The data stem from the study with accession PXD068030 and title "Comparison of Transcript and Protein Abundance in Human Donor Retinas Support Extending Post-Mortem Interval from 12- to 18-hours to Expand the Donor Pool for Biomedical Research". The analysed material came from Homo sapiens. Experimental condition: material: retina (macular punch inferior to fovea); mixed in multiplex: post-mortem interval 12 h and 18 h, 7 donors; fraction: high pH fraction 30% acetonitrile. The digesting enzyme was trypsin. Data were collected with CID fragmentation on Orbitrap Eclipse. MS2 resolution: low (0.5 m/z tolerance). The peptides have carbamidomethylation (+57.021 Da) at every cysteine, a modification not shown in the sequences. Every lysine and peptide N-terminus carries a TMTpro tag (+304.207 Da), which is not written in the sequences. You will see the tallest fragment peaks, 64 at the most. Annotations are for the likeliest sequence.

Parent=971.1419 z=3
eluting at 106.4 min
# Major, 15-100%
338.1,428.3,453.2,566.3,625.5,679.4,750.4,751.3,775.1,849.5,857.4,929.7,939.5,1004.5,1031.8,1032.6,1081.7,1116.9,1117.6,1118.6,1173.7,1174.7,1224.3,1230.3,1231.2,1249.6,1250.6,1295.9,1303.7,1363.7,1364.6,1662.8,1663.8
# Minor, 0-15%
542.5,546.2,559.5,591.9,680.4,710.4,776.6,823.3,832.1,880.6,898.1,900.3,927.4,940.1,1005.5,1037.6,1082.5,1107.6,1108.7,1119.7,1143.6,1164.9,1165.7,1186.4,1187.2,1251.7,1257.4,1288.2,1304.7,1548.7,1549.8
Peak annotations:
y2 +YR: 338.1
y3 +D: 453.2
y4 +L: 566.3
y5 +L: 679.4
y6 +A: 750.4
y7 +V: 849.5
y9 +GM: 1037.6
y11 +PD: 1249.6
y11++: 625.5
y12 +N: 1363.7
y16++: 898.1
y20++: 1165.7
b3 +NYQ: 710.4
b4 +F: 857.4
b5 +F: 1004.5
b6 +I: 1117.6
b6++: 559.5
b8 +GE: 1303.7
b10 +NM: 1548.7
b10++: 775.1
b11 +N: 1662.8
b11++: 832.1
b12++ +P: 880.6
b16++: 1081.7
b17++ +A: 1116.9
b18++ +L: 1173.7
b19++ +L: 1230.3
y5 iso1: 680.4
y6 iso1: 751.3
b5 iso1: 1005.5
b6 iso1: 1118.6
y11 iso1: 1250.6
b8 iso1: 1304.7
y12 iso1: 1364.6
b10 iso1: 1549.8
b11 iso1: 1663.8
Putative IDs:
  NYQFFIGENMNPDGMVALLDYR, probability 0.99
Modifications: only the fixed ones | Chemical formula: C125[13C]7H196N30[15N]2O38S2 | Precursor error: +1.1 ppm | Measured neutral mass: 2910.404 Da | Order not shown by the fragments: N1-Y2, G7-E8, N9-M10, G14-M15, Y21-R22